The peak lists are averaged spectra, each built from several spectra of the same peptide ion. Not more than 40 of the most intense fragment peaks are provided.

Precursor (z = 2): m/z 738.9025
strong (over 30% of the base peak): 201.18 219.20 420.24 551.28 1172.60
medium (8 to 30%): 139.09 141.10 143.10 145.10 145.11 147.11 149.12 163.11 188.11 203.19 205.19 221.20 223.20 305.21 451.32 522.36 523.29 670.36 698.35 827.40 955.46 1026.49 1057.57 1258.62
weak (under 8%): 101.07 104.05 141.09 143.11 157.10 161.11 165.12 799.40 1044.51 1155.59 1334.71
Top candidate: (+304.21)-DMFEQAK(+304.21), 99%
Modifications: an iTRAQ 8-plex tag on the N-terminus and an iTRAQ 8-plex tag on K7; Calculated mass: 1475.7904 Da; Matched intensity: 43%; Bond coverage: 6 of 6; Protein's organism: Escherichia coli; Stretches of unproven order: none
Fragment annotation: 420.24 b1+ | 551.28 b2+ | 451.32 y1+ | 827.40 b4+ | 698.35 b3+ | 955.46 b5+ | 522.36 y2+ | 305.21 whole tag | 670.36 a3+ | 1026.49 b6+ | 523.29 a2+ | 1057.57 y6+ | 799.40 a4+ | 104.05 imm. M | 101.07 imm. Q

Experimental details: Biological source: Escherichia coli. Fragmentation technique: HCD.